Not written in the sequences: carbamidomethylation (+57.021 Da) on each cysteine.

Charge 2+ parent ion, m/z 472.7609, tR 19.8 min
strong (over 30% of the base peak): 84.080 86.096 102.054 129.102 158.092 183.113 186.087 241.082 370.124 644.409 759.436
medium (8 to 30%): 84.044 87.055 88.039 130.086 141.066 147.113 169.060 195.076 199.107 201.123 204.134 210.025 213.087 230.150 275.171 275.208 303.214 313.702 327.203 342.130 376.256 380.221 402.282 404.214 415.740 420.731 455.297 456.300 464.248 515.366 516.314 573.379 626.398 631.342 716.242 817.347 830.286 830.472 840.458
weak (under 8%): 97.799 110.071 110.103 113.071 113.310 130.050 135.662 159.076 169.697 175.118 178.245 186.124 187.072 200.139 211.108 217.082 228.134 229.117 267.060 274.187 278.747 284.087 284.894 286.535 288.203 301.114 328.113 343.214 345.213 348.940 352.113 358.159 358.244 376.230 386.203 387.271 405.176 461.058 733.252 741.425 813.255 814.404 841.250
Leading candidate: NADELVRK, confident
Calculated mass: 943.5087 Da
Mass error: -1.5 ppm
Intensity explained: 55%
Protein's organism: Prevotella intermedia
Residues whose order the peaks leave open: none
Fragment assignments: y1 (147.11), y2 (303.21), y3 (402.28), y4 (515.37), y5 (644.41), y6 (759.44), y6^2 (380.22), y7 (830.47), y7^2 (415.74), b2 (186.09), b3 (301.11), y1-H2O (129.10), y1-NH3 (130.09), y5-H2O (626.40), y5-H2O^2 (313.70), y6-H2O (741.43), b2-NH3 (169.06), b3-NH3 (284.09), a1 (87.06), a2 (158.09), prec-NH3^2 (464.25), internal-AD-CO (159.08), internal-AD (187.07), internal-DEL (358.16), E-H2O immonium (84.04), K-NH3 immonium (84.08), L/I immonium (86.10), D immonium (88.04), E immonium (102.05)

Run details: organism=Prevotella intermedia ATCC 25611 = DSM 20706. Sample conditions: strain: ATCC 25611; medium: brain-heart infusion and tryptic soy broth with hemin, vitamin K and cysteine; time: 24 h growth. Proteolysis was carried out with trypsin. MS used: Orbitrap Fusion Lumos.